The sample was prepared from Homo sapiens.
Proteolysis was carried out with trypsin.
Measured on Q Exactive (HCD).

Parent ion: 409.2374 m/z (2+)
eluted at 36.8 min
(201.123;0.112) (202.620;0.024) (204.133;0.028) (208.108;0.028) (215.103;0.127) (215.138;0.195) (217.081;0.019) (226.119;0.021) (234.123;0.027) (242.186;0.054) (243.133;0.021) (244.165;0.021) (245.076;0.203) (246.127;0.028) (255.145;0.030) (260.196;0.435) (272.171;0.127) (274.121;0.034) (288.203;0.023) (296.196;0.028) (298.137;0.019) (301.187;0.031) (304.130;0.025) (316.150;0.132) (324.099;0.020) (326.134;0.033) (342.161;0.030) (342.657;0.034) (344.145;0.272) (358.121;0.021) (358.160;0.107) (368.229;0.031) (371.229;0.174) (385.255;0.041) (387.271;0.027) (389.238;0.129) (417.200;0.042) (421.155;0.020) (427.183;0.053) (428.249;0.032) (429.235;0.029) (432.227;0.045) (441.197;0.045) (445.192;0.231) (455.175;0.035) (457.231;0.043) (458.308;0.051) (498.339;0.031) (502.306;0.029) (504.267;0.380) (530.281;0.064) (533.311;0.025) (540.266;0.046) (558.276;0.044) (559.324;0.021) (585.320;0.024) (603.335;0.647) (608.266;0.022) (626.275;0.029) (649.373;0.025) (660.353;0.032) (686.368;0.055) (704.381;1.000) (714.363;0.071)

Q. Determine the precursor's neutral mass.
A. The m/z less the proton mass (1.00728), all multiplied by 2, is 816.460 Da.

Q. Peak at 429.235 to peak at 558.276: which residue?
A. That is a gap of 129.041, so it matches glutamate (E) (residue mass 129.043).

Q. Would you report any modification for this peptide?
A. Negative.

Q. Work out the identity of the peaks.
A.
260.196: y2 +LK
389.238: y3 +E
504.267: y4 +D
603.335: y5 +V
704.381: y6 +T
215.138: b2 +IT
429.235: b4 +VD
558.276: b5 +E
242.186: y2-H2O
371.229: y3-H2O
585.320: y5-H2O
686.368: y6-H2O
296.196: b3-H2O
540.266: b5-H2O
530.281: a5
201.123: internal TV
215.103: internal VD
217.081: internal DE-CO
243.133: internal EL
245.076: internal DE
298.137: internal TVD-H2O
316.150: internal TVD
326.134: internal VDE-H2O
344.145: internal VDE
358.160: internal DEL
445.192: internal TVDE
457.231: internal VDEL

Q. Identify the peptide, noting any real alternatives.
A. ITVDELK - 98%

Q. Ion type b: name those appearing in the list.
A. b2, b4 and b5.